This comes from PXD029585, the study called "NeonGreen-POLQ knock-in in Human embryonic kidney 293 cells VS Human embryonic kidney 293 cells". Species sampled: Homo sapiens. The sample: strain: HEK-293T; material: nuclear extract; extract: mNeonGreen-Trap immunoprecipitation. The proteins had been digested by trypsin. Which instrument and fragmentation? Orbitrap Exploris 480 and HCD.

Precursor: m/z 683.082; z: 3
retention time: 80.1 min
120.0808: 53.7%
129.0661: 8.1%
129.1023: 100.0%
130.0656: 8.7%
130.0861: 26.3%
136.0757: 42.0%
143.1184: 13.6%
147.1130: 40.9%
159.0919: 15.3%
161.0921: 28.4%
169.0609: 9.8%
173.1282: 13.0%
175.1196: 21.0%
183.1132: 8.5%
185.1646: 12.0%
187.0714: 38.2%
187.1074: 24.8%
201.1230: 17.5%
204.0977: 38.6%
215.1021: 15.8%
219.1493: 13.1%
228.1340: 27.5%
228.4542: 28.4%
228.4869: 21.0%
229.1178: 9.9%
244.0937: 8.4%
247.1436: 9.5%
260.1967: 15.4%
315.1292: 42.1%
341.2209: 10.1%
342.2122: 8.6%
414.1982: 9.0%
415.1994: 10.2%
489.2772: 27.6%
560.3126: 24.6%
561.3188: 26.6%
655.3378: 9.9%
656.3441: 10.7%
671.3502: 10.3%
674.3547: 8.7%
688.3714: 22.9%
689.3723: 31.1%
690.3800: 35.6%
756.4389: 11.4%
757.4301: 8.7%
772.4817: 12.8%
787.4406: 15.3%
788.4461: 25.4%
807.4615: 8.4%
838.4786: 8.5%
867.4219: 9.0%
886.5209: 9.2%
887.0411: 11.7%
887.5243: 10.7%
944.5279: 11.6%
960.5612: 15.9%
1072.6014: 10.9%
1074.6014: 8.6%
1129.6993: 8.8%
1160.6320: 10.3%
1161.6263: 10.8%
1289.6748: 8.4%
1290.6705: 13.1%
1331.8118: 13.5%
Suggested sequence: KFDILVTTPNRLIYLLK - strong, 90%
Share of listed intensity explained: 28%; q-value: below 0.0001; Observed mass: 2046.224 Da; Order taken from the database: K1-F2, D3-I4, L5-V6, P9-I13, Y14-L15
Fragment matches: 147.1130 = y1, 260.1967 = y2, 1129.6993 = y9, 1331.8118 = y11, 772.4817 = y13²⁺, 886.5209 = y15²⁺, 756.4389 = b13²⁺, 129.1023 = y1-H2O, 130.0861 = y1-NH3, 120.0808 = F immonium, 136.0757 = Y immonium